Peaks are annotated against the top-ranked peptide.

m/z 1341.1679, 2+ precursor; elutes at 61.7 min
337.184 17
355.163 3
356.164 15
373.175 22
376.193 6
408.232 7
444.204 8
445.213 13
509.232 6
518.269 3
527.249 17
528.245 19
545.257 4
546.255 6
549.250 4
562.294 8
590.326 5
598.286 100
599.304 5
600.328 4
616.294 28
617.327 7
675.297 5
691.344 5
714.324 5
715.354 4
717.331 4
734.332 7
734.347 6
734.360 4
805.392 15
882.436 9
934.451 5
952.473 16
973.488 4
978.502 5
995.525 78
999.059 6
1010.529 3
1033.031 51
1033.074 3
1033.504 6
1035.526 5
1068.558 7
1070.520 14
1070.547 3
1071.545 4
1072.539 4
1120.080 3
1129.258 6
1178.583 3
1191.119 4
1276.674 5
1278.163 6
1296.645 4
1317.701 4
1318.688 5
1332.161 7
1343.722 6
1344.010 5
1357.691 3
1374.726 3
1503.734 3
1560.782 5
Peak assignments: 355.163 is int(PAGE), 376.193 is y3, 445.213 is b5, 528.245 is b6-H2O, 546.255 is b6, 590.326 is y5, 882.436 is b10, 978.502 is y9-NH3, 995.525 is y9, 1033.031 is y22^2, 1068.558 is y23^2, 1178.583 is b14, 1317.701 is y13, 1332.161 is prec-H2O^2, 1357.691 is y14-NH3, 1374.726 is y14, 1503.734 is y15, 1560.782 is y16
Suggested sequence: (carb)-SATAATAPPAAPAGEGGPPAPPPNLTSNR
Assignment confidence: 40%
Could also be: anything else, 60%
Measured neutral mass: 2680.321 Da

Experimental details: The sample was sourced from Homo sapiens. Recorded for this sample: material: cerebral cortex; clinical group: Alzheimer disease; extract: sarkosyl-insoluble fraction. Digestion of the proteins employed trypsin. The peptides were measured on timsTOF Pro.